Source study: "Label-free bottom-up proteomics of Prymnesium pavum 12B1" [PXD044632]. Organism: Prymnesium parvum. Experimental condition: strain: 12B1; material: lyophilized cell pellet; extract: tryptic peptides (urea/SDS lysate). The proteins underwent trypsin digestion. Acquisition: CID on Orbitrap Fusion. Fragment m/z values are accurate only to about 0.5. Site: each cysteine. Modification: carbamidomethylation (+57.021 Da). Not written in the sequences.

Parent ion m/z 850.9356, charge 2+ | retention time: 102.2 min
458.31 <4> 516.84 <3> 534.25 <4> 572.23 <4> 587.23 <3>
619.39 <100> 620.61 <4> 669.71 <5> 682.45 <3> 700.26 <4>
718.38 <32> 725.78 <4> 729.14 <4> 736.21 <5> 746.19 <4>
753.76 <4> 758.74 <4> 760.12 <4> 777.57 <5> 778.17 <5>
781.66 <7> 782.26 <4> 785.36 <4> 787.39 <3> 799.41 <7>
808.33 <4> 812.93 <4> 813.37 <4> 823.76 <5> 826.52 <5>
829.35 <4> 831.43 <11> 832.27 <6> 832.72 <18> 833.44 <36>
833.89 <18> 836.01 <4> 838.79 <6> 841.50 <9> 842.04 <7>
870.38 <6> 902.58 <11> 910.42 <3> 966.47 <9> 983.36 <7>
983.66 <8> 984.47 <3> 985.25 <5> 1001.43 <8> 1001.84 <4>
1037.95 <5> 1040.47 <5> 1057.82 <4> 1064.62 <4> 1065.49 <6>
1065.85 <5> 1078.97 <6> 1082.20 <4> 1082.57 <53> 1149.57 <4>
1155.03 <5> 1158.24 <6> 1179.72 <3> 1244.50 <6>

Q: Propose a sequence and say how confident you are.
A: GWNVNEVALVPNNFK (99%)

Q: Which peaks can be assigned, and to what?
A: 619.39 (y(5)), 700.26 (b(6)), 718.38 (y(6)), 782.26 (b(7)-NH3), 799.41 (b(7)), 831.43 (y(7)), 832.27 (y(7) 13C), 841.50 (precursor-H2O²⁺), 870.38 (b(8)), 902.58 (y(8)), 966.47 (b(9)-NH3), 1064.62 (b(10)-H2O), 1065.49 (b(10)-NH3), 1082.57 (b(10)), 1179.72 (b(11))

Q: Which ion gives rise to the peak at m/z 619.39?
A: m/z 619.39 corresponds to y(5), i.e. the last 5 residues (PNNFK), charge 1+.

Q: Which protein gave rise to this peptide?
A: Thioesterase domain-containing protein (AB1Y20_008045, A0AB34ITV0), residues 230 to 244.

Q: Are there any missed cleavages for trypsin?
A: Count: 0.

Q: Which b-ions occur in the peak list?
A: b6, b7, b8, b10 and b11.